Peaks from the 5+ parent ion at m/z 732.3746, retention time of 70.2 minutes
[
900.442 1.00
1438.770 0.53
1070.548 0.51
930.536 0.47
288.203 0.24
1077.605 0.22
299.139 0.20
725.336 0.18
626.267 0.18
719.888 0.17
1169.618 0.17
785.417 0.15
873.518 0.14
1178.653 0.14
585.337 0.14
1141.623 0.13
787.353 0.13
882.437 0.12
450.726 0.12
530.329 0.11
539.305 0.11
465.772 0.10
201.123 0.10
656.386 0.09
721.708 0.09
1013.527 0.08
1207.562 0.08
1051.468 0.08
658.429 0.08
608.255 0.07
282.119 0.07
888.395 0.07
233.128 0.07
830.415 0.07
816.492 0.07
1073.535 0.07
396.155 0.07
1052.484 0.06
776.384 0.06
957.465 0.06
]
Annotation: nothing assigned
Peptide call: none found
Precursor neutral mass: 3656.837 Da

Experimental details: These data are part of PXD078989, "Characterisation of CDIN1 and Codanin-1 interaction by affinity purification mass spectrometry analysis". Sample species: Homo sapiens. Experimental condition: strain: HUDEP-2. Digestion protease: trypsin. MS instrument: Q Exactive | fragmentation: HCD.